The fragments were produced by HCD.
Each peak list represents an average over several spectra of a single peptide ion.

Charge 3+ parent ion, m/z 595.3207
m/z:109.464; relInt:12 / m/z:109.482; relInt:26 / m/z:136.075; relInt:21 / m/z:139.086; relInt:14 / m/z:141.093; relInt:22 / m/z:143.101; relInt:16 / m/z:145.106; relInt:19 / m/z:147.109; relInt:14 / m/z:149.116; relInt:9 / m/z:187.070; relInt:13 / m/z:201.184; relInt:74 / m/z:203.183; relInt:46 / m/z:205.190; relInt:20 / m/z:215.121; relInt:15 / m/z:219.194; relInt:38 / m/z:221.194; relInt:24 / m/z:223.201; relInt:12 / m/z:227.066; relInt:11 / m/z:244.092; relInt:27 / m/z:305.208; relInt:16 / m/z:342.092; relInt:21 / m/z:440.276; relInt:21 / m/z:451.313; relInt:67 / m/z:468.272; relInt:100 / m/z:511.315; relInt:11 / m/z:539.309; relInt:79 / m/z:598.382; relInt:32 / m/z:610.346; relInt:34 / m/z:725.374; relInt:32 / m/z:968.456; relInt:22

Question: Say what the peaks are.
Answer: 468.27 -> b1 | 539.31 -> b2 | 451.31 -> y1 | 610.35 -> b3 | 725.37 -> b4 | 598.38 -> y2 | 244.09 -> internal-DQ | 968.46 -> b6 | 136.08 -> immonium Y | 440.28 -> a1 | 305.21 -> whole tag | 187.07 -> internal-AD | 511.32 -> a2

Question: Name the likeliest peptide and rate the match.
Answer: [iTRAQ8plex]-YAADQDAFFK[iTRAQ8plex] [confident]

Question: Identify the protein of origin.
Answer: L-ascorbate peroxidase S, chloroplastic/mitochondrial (APXS, Q42592), residues 339 to 348.

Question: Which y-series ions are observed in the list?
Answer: y1 and y2.

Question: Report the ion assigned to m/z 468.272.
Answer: The identity of the m/z 468.272 peak is b1: the first residue (Y), charge 1+.

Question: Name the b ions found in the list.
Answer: b1, b2, b3, b4 and b6.